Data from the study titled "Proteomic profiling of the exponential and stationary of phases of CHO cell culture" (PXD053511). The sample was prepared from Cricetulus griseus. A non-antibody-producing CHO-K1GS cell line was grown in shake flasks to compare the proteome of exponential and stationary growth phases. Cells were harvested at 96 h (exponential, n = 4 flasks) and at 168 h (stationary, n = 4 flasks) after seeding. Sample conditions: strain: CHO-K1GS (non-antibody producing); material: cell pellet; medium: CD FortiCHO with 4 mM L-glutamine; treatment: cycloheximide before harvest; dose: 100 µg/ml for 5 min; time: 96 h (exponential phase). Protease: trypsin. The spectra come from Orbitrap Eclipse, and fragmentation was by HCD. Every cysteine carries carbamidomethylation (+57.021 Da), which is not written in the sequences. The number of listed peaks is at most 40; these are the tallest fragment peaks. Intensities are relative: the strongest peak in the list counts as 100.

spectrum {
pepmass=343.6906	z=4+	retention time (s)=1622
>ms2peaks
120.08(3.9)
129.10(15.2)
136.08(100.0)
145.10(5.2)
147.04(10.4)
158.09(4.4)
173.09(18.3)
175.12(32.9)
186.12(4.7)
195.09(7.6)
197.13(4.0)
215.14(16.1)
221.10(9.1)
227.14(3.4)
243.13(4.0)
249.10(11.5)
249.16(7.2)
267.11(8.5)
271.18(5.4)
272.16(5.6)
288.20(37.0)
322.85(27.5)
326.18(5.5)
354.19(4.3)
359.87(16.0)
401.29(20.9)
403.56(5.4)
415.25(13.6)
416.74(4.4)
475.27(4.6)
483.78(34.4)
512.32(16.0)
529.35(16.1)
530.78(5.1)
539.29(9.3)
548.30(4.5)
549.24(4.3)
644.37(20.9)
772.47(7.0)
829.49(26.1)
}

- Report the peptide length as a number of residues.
  11 residues in total.

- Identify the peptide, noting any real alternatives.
  YLEHGKDQLLR (0.99)

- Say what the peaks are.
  {"y1": 175.12, "y2": 288.20, "y3": 401.29, "y4": 529.35, "y5": 644.37, "y6": 772.47, "y7": 829.49, "y7^2+": 415.25, "y8^2+": 483.78, "y8^3+": 322.85, "y9^2+": 548.30, "y10^3+": 403.56, "y1-NH3": 158.09, "y2-NH3": 271.18, "y4-NH3": 512.32, "y8-NH3^2+": 475.27, "y9-H2O^2+": 539.29, "a2": 249.16, "internal-GK": 186.12, "internal-HG": 195.09, "internal-LE-CO": 215.14, "internal-LE": 243.13, "internal-EH-H2O": 249.10, "internal-EH": 267.11, "imm Y": 136.08}